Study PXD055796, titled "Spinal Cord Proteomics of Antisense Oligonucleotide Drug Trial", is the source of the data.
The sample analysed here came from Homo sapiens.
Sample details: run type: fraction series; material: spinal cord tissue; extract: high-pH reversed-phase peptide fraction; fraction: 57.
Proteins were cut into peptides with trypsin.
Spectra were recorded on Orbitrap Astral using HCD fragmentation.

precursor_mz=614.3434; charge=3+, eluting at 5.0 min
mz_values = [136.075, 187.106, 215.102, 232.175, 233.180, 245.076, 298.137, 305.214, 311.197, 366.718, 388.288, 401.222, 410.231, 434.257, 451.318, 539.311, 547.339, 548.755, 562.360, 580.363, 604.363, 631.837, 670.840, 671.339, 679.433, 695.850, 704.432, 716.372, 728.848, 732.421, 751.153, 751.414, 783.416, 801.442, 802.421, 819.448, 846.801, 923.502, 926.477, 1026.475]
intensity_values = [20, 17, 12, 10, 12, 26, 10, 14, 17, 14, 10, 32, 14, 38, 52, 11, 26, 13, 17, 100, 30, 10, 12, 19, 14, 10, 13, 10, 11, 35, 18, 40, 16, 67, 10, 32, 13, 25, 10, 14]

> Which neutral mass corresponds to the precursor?
Neutral mass = 3 × (m/z − 1.00728) = 1840.008 Da.

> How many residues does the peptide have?
Peptide length = 11 residues.

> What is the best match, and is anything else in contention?
- (tmtpro)-EIGQSVDEVEK(tmtpro) - confident

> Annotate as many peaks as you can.
187.106 (internal SV) | 215.102 (internal VD) | 245.076 (internal DE) | 305.214 (whole tag) | 434.257 (b_1) | 451.318 (y_1) | 547.339 (b_2) | 580.363 (y_2) | 604.363 (b_3) | 679.433 (y_3) | 732.421 (b_4) | 801.442 (b_5-H2O) | 802.421 (b_5-NH3) | 819.448 (b_5) | 923.502 (y_5)

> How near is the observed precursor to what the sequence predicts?
Theoretical m/z 614.3431; mass error +0.5 ppm.

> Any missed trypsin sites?
There are none.